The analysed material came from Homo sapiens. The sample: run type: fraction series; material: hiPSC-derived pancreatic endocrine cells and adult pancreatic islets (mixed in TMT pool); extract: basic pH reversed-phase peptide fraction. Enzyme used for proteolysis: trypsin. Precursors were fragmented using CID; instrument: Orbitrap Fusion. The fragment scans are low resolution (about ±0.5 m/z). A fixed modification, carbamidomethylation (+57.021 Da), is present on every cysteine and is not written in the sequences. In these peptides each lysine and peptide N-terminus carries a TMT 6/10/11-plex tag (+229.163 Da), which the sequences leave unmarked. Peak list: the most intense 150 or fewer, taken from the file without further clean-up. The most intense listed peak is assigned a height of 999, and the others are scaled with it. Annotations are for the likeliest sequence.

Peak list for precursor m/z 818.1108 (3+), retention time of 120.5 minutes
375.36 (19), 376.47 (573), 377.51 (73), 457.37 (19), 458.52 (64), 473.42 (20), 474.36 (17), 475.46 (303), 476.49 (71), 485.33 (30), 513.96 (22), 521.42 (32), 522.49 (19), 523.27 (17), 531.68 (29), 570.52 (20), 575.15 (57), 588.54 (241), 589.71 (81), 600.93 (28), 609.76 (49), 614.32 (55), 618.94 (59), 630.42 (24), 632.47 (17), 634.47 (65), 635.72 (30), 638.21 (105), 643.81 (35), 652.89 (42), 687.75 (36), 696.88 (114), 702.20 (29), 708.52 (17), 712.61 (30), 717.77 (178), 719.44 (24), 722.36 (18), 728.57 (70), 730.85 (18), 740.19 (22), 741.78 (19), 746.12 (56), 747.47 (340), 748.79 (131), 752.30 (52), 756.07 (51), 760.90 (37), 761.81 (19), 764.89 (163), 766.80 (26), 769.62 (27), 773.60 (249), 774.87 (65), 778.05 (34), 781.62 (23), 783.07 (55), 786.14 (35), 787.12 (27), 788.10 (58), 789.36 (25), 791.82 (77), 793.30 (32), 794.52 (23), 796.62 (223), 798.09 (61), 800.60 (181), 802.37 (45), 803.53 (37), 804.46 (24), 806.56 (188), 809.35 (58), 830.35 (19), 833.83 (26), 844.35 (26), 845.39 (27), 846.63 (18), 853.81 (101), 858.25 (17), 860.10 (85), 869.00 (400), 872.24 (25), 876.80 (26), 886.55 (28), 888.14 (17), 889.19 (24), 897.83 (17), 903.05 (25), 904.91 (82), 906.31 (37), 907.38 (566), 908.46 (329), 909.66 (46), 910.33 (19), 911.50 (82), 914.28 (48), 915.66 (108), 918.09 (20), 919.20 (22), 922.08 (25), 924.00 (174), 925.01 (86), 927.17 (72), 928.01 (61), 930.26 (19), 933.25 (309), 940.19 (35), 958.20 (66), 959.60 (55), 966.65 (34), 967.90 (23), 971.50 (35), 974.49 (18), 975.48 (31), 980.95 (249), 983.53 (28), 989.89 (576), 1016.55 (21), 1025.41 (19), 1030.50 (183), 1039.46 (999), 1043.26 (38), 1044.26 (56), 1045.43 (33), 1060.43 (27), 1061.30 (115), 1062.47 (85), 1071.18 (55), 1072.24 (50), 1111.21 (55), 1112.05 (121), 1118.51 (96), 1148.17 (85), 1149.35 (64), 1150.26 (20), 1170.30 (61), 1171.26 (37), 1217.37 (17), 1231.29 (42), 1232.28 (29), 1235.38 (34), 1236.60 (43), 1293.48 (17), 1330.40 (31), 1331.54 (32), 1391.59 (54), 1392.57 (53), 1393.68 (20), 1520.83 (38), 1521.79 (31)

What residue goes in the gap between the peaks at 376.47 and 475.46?
Gap: 98.99 | Match: valine (V) | Residue mass: 99.07

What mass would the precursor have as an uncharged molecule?
The neutral mass is 2451.311 Da, from (m/z − 1.00728) × 3.

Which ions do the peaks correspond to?
376.47 y1 | 475.46 y2 | 588.54 y3 | 717.77 y4 | 773.60 y13++ | 853.81 y14++ | 521.42 b2 | 634.47 b3 | 747.47 b4 | 907.38 b5 | 1520.83 b12 | 933.25 b15++ | 989.89 b16++ | 1039.46 b17++ | 800.60 y5-H2O | 915.66 y6-NH3 | 638.21 b10-H2O++ | 924.00 b15-H2O++ | 377.51 y1 iso1 | 476.49 y2 iso1 | 589.71 y3 iso1 | 908.46 b5 iso1 | 1521.79 b12 iso1

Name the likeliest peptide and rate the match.
QYLLCPGSSGVENTELVK
Probability: 99%

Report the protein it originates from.
DNA-directed RNA polymerase III subunit RPC5 (POLR3E, Q9NVU0), residues 223 to 240.

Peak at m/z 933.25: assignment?
The peak at m/z 933.25 comes from b15++, that is, the first 15 residues (QYLLCPGSSGVENTE), charge 2+.